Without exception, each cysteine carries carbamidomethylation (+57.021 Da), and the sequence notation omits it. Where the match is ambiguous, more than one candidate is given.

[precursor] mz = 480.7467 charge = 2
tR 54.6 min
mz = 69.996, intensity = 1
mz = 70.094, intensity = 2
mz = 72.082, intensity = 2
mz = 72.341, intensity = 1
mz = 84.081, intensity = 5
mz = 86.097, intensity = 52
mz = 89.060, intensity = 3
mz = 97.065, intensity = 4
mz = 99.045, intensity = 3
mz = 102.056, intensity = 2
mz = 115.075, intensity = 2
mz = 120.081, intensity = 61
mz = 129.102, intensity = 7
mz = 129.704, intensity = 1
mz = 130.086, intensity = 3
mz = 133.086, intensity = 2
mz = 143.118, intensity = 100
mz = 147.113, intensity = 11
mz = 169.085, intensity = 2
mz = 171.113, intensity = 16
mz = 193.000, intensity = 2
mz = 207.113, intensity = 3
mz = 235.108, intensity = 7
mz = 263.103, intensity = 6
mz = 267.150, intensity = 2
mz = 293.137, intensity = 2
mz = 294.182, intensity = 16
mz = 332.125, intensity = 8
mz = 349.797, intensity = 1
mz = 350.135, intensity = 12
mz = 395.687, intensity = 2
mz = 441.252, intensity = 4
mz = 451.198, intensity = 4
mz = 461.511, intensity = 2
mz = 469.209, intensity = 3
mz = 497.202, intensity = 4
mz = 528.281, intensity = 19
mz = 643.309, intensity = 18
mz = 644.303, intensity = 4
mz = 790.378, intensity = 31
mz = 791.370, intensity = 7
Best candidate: GLFDSFFK - very high
PTMs: none | Bonds covered: 6 of 7 | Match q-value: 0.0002 | Protein: Cell division topological specificity factor (minE, B0M9T9) | Measured neutral mass: 959.479 Da
Peak assignments:
| m/z | ion |
|---|---|
| 84.081 | K-NH3 immonium |
| 86.097 | L/I immonium |
| 120.081 | F immonium |
| 129.102 | y1-H2O |
| 130.086 | y1-NH3 |
| 143.118 | a2 |
| 147.113 | y1 |
| 171.113 | b2 |
| 207.113 | internal SF-CO |
| 235.108 | internal SF |
| 263.103 | internal FD |
| 294.182 | y2 |
| 332.125 | internal FDS-H2O |
| 350.135 | internal FDS |
| 441.252 | y3 |
| 497.202 | internal FDSF |
| 528.281 | y4 |
| 643.309 | y5 |
| 790.378 | y6 |

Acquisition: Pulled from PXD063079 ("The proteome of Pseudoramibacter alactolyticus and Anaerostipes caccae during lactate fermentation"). Species in the dataset: Anaerostipes caccae and Pseudoramibacter alactolyticus. Experimental condition: material: cells; time: mid-exponential phase. Proteins were digested with trypsin. These are HCD spectra acquired on Q Exactive.